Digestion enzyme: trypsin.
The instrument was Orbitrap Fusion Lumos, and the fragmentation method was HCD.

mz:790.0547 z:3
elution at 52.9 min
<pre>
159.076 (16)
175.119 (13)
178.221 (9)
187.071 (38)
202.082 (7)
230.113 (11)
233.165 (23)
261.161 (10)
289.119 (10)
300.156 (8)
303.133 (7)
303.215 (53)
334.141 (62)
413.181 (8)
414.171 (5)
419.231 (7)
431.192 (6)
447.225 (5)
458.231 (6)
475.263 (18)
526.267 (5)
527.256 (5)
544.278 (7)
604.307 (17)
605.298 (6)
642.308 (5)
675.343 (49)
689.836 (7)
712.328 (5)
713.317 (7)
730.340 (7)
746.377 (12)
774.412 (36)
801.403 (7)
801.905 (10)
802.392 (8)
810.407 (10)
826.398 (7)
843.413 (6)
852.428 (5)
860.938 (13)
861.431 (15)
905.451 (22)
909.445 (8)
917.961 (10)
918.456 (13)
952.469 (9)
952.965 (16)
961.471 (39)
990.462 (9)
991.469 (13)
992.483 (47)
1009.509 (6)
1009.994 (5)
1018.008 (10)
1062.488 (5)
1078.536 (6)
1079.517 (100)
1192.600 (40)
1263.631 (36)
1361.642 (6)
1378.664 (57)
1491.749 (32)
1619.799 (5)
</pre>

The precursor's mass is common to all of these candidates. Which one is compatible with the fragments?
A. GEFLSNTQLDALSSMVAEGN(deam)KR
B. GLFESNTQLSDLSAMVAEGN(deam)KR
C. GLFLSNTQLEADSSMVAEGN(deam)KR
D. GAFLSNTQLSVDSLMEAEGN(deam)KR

Option A: GEFLSNTQLDALSSMVAEGN(deam)KR.

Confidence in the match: 0.99
Fragment assignments:
ion	m/z
a2	159.076
y1	175.119
b2	187.071
int SN	202.082
int TQ	230.113
int FL-28	233.165
int FL	261.161
int LDA	300.156
int SNT	303.133
y2	303.215
b3	334.141
a4	419.231
int SNTQ	431.192
b4	447.225
y4-17	458.231
y4	475.263
y5	604.307
y6	675.343
y13^2	689.836
y14^2	746.377
y7	774.412
y15-18^2	801.403
y15-18^2+i	801.905
y15^2	810.407
y16-17^2	852.428
y16^2	860.938
y8	905.451
y17-17^2	909.445
y17^2	917.961
y17^2+i	918.456
y18-18^2	952.469
y18-17^2	952.965
y18^2	961.471
y9	992.483
y19-17^2	1009.509
y19^2	1018.008
y10-17	1062.488
y10	1079.517
y11	1192.600
y12	1263.631
y13-17	1361.642
y13	1378.664
y14	1491.749
y15	1619.799